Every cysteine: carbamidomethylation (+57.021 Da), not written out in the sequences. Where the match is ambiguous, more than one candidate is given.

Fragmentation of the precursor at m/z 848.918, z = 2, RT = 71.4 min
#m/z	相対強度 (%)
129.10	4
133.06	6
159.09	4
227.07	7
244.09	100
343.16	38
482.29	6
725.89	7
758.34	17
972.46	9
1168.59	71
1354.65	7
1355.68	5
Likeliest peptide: DQVWPVTIAYFDDK, probability 0.90
Theoretical neutral mass: 1695.8144 Da | Cleavages seen: 5 of 13 | Precursor neutral mass: 1695.821 Da | Order taken from the database: D1-Q2, P5-V6, T7-I8, A9-K14
Annotation: y1-H2O (129.10), Imm-W (159.09), b2-NH3 (227.07), b2 (244.09), b3 (343.16), int(PVTIA) (482.29), y6 (758.34), y8 (972.46), y10 (1168.59), y11 (1354.65)

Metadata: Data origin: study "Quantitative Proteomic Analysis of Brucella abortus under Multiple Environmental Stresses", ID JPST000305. The specimen is from Brucella abortus. Experimental condition: strain: 104-M; material: cells. For digestion, trypsin was used. Source instrument: Q Exactive.